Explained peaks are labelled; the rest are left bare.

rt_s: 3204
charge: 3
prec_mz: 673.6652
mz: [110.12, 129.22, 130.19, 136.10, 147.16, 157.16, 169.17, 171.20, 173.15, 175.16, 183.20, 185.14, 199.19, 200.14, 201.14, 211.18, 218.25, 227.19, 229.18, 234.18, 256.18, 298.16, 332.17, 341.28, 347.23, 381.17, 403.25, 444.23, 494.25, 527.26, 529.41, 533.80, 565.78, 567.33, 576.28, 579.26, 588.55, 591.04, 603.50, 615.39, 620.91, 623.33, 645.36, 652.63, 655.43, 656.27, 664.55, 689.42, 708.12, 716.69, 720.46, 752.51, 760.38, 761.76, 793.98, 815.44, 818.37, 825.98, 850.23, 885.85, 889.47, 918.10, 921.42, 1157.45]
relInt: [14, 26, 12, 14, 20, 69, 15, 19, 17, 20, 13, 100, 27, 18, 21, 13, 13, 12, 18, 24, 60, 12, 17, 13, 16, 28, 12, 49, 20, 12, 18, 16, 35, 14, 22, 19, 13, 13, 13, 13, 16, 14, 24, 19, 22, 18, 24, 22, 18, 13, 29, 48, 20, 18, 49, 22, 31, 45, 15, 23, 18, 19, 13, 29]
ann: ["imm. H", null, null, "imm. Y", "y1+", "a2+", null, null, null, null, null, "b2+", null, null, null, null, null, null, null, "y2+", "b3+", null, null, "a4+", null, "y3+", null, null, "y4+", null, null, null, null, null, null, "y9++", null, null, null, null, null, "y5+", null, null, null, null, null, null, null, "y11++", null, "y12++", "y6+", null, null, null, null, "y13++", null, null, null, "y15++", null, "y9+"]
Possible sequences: {"LAALM(+15.99)AQM(+15.99)PYHHEIFSK": 0.99}
PTMs: oxidation on M5 and oxidation on M8
Error: -0.8 ppm
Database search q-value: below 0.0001
Protein match: Uncharacterized protein (SPN3US_0257, G5DF00)
Location: 106-122
Organism: Salmonella phage
Measured neutral mass: 2017.974 Da

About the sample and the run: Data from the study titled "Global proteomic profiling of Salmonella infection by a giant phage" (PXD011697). Derived from Salmonella phage SPN3US. Experimental condition: material: cells; medium: M9CA medium with glucose. The sample was digested using trypsin. Instrument for these spectra: Orbitrap Fusion Lumos. MS2 resolution: low (0.5 m/z tolerance).